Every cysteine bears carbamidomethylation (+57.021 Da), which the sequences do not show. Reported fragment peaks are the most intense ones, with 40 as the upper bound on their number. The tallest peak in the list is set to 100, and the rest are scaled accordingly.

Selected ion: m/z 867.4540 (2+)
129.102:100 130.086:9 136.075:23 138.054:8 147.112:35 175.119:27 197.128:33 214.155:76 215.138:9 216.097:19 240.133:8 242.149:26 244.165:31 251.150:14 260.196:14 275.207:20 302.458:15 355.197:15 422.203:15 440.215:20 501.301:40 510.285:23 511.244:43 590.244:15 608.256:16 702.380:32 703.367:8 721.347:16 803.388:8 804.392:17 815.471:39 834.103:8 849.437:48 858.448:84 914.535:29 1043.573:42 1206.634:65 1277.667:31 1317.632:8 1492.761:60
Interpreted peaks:
147.11: y1 +K
275.21: y2 +K
501.30: y4 +PE
702.38: y6 +SN
815.47: y7 +L
914.54: y8 +V
1043.57: y9 +E
1206.63: y10 +Y
1277.67: y11 +A
703.37: y12 2+ +Q
1492.76: y13 +S
242.15: b2 +QI
129.10: y1-H2O
130.09: y1-NH3
440.22: b4-NH3
511.24: b5-NH3
214.16: a2
858.45: precursor-H2O 2+
216.10: internal SQ
355.20: internal PEK
136.08: immonium Y
Candidate: QISQAYEVLSNPEKK
Estimated probability: 99%
Also possible: none close
Chemical formula: C76H124N20O26
Share of listed intensity explained: 71%
Cleavages seen: 11 of 14
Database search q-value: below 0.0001
Source protein: Uncharacterized protein (A0A7M7T8T3)
Protein's organism: Nasonia vitripennis
Neutral mass: 1732.893 Da

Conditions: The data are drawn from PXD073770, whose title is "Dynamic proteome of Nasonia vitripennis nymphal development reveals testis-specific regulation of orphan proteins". The sample material stems from Nasonia vitripennis. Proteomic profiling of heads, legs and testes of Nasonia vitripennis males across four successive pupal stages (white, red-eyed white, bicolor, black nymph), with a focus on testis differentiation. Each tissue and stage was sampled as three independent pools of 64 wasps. Proteolytic enzyme: trypsin. Recorded on Q Exactive HF.